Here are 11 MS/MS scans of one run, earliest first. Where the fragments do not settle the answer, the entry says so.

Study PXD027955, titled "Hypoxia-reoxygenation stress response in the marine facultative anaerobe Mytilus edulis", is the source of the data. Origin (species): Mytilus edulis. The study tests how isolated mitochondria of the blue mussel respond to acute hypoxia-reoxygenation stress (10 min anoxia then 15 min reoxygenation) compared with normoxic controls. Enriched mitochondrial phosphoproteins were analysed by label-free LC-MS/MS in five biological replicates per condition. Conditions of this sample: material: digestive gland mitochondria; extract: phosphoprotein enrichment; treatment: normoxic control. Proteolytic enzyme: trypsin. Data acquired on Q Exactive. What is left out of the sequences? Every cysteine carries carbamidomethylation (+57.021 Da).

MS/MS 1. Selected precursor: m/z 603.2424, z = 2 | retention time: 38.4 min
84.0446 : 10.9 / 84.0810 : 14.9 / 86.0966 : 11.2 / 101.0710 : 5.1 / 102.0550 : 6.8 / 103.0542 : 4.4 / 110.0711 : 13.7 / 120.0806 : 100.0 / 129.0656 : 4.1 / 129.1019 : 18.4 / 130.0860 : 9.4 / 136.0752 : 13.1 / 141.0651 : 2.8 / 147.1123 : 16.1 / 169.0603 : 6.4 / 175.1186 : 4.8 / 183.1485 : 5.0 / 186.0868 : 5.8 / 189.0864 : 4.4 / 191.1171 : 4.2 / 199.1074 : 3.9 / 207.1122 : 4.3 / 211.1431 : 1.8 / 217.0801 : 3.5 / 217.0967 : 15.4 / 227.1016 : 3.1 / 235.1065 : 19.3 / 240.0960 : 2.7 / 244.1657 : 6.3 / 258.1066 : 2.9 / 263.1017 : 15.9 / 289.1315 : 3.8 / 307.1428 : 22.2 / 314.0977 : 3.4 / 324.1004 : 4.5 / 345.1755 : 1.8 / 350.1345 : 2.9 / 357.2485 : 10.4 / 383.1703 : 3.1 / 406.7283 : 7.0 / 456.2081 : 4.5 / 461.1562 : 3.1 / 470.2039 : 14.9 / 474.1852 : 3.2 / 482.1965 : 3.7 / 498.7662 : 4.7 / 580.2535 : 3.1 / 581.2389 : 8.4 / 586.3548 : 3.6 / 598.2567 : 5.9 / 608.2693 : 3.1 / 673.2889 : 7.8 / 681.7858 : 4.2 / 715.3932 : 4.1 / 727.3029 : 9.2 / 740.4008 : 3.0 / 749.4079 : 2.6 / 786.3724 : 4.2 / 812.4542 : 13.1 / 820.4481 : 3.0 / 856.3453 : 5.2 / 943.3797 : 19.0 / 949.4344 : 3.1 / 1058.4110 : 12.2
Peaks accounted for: y1 at 147.1123; y2 at 307.1428; y3 at 470.2039; y4 at 598.2567; y5 at 727.3029; y6 at 856.3453; y7 at 943.3797; y8 at 1058.4110; b2 at 263.1017; b3 at 350.1345; y1-H2O at 129.1019; y1-NH3 at 130.0860; y2-H2O at 289.1315; y4-H2O at 580.2535; y4-NH3 at 581.2389; a2 at 235.1065; int SE-CO at 189.0864; int SE at 217.0801; int EQ-H2O at 240.0960; int EQ at 258.1066; int YC at 324.1004; int SEEQ at 474.1852; imm(E-H2O) at 84.0446; imm(K-NH3) at 84.0810; imm(Q) at 101.0710; imm(E) at 102.0550; imm(F) at 120.0806; imm(Y) at 136.0752
Call: FDSEEQYCK 99%
Molecular formula: C51H72N12O20S; Precursor error: -0.3 ppm; Matched intensity: 65%; Taxon: Mytilus edulis

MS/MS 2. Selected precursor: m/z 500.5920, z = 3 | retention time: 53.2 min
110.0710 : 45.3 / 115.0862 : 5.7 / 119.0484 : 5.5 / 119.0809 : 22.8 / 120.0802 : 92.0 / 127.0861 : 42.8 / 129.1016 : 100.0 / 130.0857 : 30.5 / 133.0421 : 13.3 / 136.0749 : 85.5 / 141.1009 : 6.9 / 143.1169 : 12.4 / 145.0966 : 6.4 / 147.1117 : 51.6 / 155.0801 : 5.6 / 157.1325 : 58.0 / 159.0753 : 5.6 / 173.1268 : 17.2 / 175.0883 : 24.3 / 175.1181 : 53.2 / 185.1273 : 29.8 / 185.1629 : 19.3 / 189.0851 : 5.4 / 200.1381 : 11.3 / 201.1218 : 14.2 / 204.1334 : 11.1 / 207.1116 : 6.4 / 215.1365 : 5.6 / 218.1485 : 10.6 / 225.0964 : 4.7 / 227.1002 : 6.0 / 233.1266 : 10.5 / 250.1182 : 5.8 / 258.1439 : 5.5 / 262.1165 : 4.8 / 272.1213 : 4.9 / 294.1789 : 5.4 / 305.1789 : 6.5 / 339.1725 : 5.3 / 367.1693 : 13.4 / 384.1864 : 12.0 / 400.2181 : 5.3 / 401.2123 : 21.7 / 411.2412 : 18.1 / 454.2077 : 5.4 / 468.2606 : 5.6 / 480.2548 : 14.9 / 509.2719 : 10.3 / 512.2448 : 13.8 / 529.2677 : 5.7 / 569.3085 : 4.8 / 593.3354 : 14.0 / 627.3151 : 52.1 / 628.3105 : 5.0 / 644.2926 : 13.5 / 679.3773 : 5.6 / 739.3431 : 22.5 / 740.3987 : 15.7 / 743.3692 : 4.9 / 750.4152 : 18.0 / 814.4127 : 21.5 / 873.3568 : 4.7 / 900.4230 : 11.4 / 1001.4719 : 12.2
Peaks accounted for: y1 at 175.1181; y3 at 411.2412; y5 at 627.3151; y6 at 740.3987; y7 at 900.4230; y8 at 1001.4719; b4 at 400.2181; imm(H) at 110.0710; imm(C(cam)) at 133.0421
Call: KGDVVTCLSEHVR 99%
Molecular formula: C62H106N20O21S; Precursor error: -1.4 ppm; Matched intensity: 19%; Taxon: Mytilus edulis

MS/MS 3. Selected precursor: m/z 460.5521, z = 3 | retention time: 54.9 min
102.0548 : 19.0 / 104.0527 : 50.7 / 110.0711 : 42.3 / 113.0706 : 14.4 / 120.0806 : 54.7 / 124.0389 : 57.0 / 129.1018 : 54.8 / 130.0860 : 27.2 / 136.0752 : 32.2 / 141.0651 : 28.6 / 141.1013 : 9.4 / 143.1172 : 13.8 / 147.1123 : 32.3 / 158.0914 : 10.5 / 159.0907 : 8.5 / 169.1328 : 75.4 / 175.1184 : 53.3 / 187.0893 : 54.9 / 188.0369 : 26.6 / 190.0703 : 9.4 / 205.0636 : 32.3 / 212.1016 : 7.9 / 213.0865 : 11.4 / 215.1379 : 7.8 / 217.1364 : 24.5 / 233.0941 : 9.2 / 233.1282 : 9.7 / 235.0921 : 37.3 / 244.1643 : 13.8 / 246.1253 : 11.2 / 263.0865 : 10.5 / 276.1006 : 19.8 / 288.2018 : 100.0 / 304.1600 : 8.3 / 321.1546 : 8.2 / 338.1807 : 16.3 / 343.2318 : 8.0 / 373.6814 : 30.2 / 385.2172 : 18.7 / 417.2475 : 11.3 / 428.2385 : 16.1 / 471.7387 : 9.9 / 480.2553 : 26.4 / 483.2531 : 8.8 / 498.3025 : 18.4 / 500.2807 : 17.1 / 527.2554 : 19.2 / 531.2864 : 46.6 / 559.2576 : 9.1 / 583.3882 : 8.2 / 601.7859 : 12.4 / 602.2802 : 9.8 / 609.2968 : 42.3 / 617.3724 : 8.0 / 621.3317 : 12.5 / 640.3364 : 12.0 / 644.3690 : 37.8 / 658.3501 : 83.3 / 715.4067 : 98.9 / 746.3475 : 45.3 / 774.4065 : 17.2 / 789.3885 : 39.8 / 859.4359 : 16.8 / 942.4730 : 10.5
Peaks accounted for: y1 at 175.1184; y2 at 338.1807; y4 at 480.2553; y5 at 609.2968; y6^2+ at 373.6814; y7 at 859.4359; y1-NH3 at 158.0914; y2-NH3 at 321.1546; y8-CH4SO at 942.4730; y9-H2O^2+ at 559.2576; a2 at 217.1364; imm(E) at 102.0548; imm(M) at 104.0527; imm(H) at 110.0711; imm(Y) at 136.0752
Call: LMEM[+15.9949]IHEAAYR 60%; else LM[+15.9949]EMIHEAAYR 35%
Positional isomers that this scan does not fully resolve.
Taxon: Mytilus edulis

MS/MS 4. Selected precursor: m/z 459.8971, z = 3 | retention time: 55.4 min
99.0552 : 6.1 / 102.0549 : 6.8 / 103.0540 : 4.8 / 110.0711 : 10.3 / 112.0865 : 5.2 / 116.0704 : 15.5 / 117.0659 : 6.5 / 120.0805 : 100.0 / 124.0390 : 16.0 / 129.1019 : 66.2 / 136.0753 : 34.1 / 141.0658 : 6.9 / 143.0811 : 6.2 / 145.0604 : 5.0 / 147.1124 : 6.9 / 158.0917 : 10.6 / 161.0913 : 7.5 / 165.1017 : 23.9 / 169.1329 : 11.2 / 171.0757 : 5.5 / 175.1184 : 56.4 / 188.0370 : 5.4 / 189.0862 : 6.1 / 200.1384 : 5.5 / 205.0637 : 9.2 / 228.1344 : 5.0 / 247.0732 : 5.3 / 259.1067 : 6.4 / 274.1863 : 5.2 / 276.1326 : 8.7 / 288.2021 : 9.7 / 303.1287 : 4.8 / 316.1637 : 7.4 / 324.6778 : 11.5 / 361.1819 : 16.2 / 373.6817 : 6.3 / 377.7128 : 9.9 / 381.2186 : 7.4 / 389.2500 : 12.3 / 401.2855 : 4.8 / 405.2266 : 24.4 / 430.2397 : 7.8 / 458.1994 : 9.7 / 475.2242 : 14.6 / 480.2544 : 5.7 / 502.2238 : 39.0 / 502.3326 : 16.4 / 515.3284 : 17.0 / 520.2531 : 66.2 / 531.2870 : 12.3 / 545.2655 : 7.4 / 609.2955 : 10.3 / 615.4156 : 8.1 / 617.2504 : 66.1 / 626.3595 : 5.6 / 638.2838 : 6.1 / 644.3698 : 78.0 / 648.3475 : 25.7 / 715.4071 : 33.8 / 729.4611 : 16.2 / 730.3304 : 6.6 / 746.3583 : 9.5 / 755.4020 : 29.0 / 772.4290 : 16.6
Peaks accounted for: y1 at 175.1184; y2 at 274.1863; y3 at 405.2266; y4 at 520.2531; y5 at 648.3475; y5^2+ at 324.6778; y6^2+ at 381.2186; b4 at 502.2238; b5 at 617.2504; b6 at 730.3304; y1-NH3 at 158.0917; y5-NH3^2+ at 316.1637; a2 at 189.0862; imm(E) at 102.0549; imm(R-NH3) at 112.0865
Call: DTREDIKDMVR 99%
Molecular formula: C55H96N18O21S; Precursor error: -1.7 ppm; Matched intensity: 32%; Taxon: Mytilus edulis

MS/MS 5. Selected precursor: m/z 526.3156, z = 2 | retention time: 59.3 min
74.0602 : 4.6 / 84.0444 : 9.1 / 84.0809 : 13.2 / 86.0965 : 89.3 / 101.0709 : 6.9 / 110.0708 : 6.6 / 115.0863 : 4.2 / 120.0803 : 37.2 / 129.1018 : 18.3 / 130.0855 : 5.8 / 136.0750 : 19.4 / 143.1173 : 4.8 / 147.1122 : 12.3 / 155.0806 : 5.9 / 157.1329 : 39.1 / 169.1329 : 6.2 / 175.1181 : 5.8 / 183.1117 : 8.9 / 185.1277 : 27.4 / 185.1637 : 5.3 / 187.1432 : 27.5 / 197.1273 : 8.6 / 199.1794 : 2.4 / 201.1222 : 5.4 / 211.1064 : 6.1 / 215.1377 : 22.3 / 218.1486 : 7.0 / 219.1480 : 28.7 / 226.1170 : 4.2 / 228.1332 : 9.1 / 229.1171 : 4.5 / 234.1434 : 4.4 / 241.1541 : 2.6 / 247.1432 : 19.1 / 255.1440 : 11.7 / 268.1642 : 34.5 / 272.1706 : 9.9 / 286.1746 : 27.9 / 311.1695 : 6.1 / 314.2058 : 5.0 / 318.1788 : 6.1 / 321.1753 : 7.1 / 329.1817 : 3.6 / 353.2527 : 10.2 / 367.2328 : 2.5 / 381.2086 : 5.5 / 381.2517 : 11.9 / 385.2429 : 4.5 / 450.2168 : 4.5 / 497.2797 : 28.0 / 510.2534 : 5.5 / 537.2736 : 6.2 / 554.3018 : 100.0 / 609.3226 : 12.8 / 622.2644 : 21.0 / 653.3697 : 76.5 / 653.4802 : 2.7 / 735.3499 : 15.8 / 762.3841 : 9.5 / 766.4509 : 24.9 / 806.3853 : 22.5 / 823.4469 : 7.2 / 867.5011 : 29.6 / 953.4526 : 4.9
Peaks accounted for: y1 at 175.1181; y2 at 272.1706; y4 at 497.2797; y5 at 554.3018; y6 at 653.3697; y7 at 766.4509; y8 at 867.5011; b2 at 185.1277; b3 at 286.1746; y2-NH3 at 255.1440; y5-NH3 at 537.2736; b3-H2O at 268.1642; b4-H2O at 381.2517; a2 at 157.1329; int GP at 155.0806; int LT-CO at 187.1432; int LT-H2O at 197.1273; int LT at 215.1377; int PQ at 226.1170; int TLV at 314.2058; int LVGP at 367.2328; imm(T) at 74.0602; imm(Q-NH3) at 84.0444; imm(L/I) at 86.0965; imm(Q) at 101.0709
Call: ALTLVGPQPR 99%
Molecular formula: C47H82N14O13; Precursor error: -1.8 ppm; Matched intensity: 62%; Taxon: Mytilus edulis

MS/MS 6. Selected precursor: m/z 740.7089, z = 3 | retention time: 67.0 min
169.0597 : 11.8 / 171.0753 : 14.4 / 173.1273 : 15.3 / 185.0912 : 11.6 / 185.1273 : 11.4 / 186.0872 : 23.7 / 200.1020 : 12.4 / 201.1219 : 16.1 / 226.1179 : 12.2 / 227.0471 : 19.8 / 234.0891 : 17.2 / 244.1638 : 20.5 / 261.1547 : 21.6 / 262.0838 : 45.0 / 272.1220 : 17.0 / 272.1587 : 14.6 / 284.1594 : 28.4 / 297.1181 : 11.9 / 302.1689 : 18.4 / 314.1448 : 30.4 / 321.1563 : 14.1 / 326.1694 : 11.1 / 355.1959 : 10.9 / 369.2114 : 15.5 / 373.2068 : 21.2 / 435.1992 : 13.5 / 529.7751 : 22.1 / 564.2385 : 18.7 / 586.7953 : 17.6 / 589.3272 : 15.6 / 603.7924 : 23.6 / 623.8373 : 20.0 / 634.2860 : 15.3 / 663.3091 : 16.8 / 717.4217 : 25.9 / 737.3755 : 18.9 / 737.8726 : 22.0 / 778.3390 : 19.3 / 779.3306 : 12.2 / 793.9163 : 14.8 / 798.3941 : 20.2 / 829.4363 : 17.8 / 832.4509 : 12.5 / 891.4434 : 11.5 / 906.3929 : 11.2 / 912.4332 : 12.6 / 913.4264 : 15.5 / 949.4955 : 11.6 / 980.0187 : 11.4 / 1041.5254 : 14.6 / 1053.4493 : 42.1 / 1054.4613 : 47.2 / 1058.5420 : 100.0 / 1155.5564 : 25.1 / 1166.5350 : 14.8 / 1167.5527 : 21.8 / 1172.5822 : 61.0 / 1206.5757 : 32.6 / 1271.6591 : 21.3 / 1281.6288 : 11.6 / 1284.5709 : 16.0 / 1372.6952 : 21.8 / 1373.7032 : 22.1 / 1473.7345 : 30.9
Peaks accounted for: y2 at 261.1547; y5 at 589.3272; y6 at 717.4217; y7 at 832.4509; y9 at 1058.5420; y9^2+ at 529.7751; y10 at 1172.5822; y10^2+ at 586.7953; y11 at 1271.6591; y12 at 1372.6952; y13 at 1473.7345; y13^2+ at 737.3755; y14^2+ at 793.9163; y15^2+ at 829.4363; y18^2+ at 980.0187; b2 at 262.0838; b6 at 634.2860; y9-NH3 at 1041.5254; y10-NH3 at 1155.5564; a2 at 234.0891; int SLA at 272.1587; int TSL-H2O at 284.1594; int TSL at 302.1689; int TSLA at 373.2068; y13^2+ isotope at 737.8726; y12 isotope at 1373.7032
Call: TCTSLAITTVNPEDKSQLNK 99%
Molecular formula: C92H158N26O35S; Precursor error: -2.5 ppm; Matched intensity: 49%; Taxon: Mytilus edulis

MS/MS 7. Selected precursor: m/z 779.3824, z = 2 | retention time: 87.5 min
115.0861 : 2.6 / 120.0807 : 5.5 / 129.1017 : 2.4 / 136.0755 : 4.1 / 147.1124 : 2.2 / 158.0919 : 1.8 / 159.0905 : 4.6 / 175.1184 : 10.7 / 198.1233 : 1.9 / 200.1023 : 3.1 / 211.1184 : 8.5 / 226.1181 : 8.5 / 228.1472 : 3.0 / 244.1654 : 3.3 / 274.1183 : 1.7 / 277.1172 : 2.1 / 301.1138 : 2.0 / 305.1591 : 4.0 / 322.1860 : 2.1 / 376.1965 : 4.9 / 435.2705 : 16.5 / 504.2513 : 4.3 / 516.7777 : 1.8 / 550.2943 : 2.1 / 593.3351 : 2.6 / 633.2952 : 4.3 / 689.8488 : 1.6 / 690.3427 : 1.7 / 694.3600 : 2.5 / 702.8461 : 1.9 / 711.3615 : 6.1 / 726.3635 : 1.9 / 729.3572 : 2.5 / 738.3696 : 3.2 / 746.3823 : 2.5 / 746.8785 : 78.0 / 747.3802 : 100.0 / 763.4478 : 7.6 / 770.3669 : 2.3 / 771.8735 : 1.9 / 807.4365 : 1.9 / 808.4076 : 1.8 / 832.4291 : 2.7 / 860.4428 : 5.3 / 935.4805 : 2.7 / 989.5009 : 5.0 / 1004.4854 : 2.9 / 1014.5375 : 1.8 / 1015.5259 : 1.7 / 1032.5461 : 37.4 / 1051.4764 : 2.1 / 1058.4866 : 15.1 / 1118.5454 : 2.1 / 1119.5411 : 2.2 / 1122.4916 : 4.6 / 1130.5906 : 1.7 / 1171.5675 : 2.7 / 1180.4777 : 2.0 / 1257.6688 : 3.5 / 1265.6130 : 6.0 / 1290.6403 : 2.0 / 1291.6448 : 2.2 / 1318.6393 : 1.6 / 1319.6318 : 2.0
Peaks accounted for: y1 at 175.1184; y2 at 322.1860; y3 at 435.2705; y4 at 550.2943; b2 at 228.1472; b4 at 504.2513; b5 at 633.2952; b6 at 746.3823; b7 at 860.4428; b9 at 1122.4916; y1-NH3 at 158.0919; y2-NH3 at 305.1591; y6-CH4SO at 747.3802; y8-CH4SO at 989.5009; y9-CH4SO at 1118.5454; y10-CH4SO at 1265.6130; b2-NH3 at 211.1184; b6-NH3 at 729.3572; b9-CH4SO at 1058.4866; b10-CH4SO at 1171.5675; b11-CH4SO at 1318.6393; a7 at 832.4291; precursor-CH4SO^2+ at 746.8785; precursor-NH3^2+ at 770.3669; imm(F) at 120.0807; y9-CH4SO isotope at 1119.5411; b11-CH4SO isotope at 1319.6318
Call: ARFEELNM[+15.9949]DLFR at M+1 90%
Molecular formula: C68H105N19O21S; Matched intensity: 68%

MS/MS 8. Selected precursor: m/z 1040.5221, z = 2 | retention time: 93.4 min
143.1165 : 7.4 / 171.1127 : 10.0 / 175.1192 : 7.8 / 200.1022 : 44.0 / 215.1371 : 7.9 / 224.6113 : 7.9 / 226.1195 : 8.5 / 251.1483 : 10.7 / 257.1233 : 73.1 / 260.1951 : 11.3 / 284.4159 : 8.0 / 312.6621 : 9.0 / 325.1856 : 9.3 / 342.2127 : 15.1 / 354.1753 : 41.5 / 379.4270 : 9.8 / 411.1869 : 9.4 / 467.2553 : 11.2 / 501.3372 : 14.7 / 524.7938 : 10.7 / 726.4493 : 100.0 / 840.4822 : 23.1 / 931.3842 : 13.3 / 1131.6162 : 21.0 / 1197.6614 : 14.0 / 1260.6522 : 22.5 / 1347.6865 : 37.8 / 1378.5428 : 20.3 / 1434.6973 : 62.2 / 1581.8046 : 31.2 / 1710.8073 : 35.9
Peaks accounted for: y2 at 260.1951; y4 at 501.3372; y6 at 726.4493; y7 at 840.4822; y9 at 1131.6162; y10 at 1260.6522; y11 at 1347.6865; y12 at 1434.6973; y13 at 1581.8046; y14 at 1710.8073; b2 at 200.1022; b3 at 257.1233; int GI-CO at 143.1165; int GI at 171.1127; int PQ at 226.1195; int PQQ at 354.1753
Call: AQGIEFSSEYQNPQQILK 99%
Molecular formula: C92H142N24O31; Precursor error: +1.1 ppm; Matched intensity: 77%; Taxon: Mytilus edulis

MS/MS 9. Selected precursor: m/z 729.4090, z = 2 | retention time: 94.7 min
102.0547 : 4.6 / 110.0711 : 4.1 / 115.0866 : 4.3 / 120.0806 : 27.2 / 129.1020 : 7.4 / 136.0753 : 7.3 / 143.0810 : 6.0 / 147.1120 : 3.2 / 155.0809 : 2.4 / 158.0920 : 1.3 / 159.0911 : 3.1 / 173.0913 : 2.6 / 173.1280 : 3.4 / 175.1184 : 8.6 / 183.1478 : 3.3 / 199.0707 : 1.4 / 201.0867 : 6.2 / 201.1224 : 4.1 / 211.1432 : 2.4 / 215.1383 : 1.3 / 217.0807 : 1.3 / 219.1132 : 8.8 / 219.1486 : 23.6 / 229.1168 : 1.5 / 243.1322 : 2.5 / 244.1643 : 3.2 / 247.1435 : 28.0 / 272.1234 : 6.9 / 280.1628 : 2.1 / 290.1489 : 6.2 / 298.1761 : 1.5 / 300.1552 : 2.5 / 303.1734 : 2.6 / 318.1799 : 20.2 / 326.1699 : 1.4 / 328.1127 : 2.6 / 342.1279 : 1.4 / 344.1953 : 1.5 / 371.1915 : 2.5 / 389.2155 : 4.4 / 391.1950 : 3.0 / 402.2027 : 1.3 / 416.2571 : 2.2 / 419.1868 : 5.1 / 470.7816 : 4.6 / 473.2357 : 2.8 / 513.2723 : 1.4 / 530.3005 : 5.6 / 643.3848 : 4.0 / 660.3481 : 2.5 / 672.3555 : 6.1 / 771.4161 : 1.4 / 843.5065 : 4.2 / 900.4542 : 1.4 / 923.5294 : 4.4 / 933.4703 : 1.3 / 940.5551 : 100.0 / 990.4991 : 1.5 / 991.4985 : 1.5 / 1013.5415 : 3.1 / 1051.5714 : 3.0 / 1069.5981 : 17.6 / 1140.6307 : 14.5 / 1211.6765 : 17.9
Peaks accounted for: y1 at 175.1184; y2 at 303.1734; y3 at 416.2571; y4 at 530.3005; y5 at 643.3848; y7 at 843.5065; y8 at 940.5551; y8^2+ at 470.7816; y9 at 1069.5981; y10 at 1140.6307; y11 at 1211.6765; b2 at 247.1435; b3 at 318.1799; b4 at 389.2155; y1-NH3 at 158.0920; y4-NH3 at 513.2723; y8-NH3 at 923.5294; y9-H2O at 1051.5714; a2 at 219.1486; int AA-CO at 115.0866; int AA at 143.0810; int AE-CO at 173.0913; int LS-CO at 173.1280; int PL-CO at 183.1478; int AE at 201.0867; int LS at 201.1224; int PL at 211.1432; int FA at 219.1132; int AAE at 272.1234; int PLS-H2O at 280.1628; int FAA at 290.1489; int PLS at 298.1761; imm(E) at 102.0547; imm(F) at 120.0806
Call: VFAAEPLSINLQR 99%
Molecular formula: C66H108N18O19; Precursor error: -0.3 ppm; Matched intensity: 81%; Taxon: Mytilus edulis

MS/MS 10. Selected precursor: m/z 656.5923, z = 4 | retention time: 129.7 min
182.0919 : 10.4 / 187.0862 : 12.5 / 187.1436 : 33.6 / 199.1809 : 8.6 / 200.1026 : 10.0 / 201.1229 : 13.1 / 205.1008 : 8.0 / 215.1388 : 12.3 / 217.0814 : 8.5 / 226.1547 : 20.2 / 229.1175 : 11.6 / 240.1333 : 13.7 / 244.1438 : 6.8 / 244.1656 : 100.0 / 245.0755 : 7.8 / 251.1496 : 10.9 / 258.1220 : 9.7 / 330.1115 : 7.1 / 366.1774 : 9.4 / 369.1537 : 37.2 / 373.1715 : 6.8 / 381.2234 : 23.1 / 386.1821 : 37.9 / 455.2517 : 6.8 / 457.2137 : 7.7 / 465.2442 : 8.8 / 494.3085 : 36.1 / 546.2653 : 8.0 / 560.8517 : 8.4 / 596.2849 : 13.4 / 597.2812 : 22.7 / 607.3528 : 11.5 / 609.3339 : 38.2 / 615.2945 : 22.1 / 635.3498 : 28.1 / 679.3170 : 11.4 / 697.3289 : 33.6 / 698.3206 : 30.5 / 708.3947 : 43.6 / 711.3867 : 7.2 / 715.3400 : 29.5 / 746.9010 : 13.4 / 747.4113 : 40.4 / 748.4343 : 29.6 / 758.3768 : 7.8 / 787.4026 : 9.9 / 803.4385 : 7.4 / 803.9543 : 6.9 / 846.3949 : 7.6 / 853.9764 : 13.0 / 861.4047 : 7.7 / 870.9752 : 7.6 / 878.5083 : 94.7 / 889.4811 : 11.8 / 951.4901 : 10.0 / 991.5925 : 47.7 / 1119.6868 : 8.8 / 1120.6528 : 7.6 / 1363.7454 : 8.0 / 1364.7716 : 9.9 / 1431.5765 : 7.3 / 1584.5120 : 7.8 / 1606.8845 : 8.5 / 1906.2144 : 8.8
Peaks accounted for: y2 at 244.1656; y3 at 381.2234; y4 at 494.3085; y5 at 609.3339; y6 at 708.3947; y8 at 878.5083; y9 at 991.5925; y10 at 1119.6868; y12 at 1363.7454; y12^3+ at 455.2517; y13^2+ at 746.9010; y14^2+ at 803.4385; y15^2+ at 853.9764; y16^2+ at 889.4811; b2 at 200.1026; b3 at 386.1821; b6 at 715.3400; y2-H2O at 226.1547; b2-H2O at 182.0919; b3-NH3 at 369.1537; b5-H2O at 596.2849; b6-H2O at 697.3289; b6-NH3 at 698.3206; int TL-CO at 187.1436; int LD-CO at 201.1229; int TL at 215.1388; int DT at 217.0814; int LD at 229.1175; int ED at 245.0755; int LH at 251.1496; int AW at 258.1220; int DLH at 366.1774; int DEK at 373.1715; int VDLH at 465.2442
Call: QAWLDTMATLEDEKLGIVDLHPK 99%
Molecular formula: C117H187N29O37S; Precursor error: +1.4 ppm; Matched intensity: 69%; Taxon: Mytilus edulis

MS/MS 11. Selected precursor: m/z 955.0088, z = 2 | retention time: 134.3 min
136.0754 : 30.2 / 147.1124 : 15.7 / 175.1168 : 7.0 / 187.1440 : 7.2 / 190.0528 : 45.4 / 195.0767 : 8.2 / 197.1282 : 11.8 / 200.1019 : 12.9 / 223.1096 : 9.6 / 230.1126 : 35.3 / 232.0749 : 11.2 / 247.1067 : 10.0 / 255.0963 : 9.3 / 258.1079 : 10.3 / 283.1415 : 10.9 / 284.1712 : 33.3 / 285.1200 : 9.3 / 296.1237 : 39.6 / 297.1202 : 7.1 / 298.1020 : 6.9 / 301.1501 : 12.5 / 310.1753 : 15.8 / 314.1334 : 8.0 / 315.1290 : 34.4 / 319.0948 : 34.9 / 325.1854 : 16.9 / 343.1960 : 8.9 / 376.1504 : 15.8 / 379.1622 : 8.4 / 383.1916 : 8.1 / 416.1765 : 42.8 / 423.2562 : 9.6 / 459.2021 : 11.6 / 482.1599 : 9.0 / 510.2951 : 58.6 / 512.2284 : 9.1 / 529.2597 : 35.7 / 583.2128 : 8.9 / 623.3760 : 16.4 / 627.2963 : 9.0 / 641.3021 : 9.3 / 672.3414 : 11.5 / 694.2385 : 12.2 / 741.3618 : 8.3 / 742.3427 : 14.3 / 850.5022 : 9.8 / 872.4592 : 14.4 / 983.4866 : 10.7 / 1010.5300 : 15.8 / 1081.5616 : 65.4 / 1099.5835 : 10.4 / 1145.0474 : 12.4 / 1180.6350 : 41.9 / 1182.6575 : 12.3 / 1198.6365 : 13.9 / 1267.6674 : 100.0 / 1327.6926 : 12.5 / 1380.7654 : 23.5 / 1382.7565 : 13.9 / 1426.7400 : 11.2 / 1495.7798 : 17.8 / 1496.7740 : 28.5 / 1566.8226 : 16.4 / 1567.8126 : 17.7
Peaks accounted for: y1 at 147.1124; y2 at 310.1753; y3 at 423.2562; y4 at 510.2951; y5 at 623.3760; y7 at 850.5022; y8 at 1010.5300; y9 at 1081.5616; y10 at 1180.6350; y11 at 1267.6674; y12 at 1380.7654; y13 at 1495.7798; y14 at 1566.8226; b3 at 343.1960; b5 at 529.2597; b2-H2O at 197.1282; b3-H2O at 325.1854; b5-NH3 at 512.2284; a2 at 187.1440; int QA at 200.1019; int TQ at 230.1126; int AC at 232.0749; int TQA-H2O at 283.1415; int TQA at 301.1501; int QAD at 315.1290; int TQAD at 416.1765; int ACNL at 459.2021; imm(Y) at 136.0754; y13 isotope at 1496.7740; y14 isotope at 1567.8126
Call: ITQADISVACNLLSLYK 99%
Molecular formula: C84H141N21O27S; Precursor error: +0.2 ppm; Matched intensity: 62%; Taxon: Mytilus edulis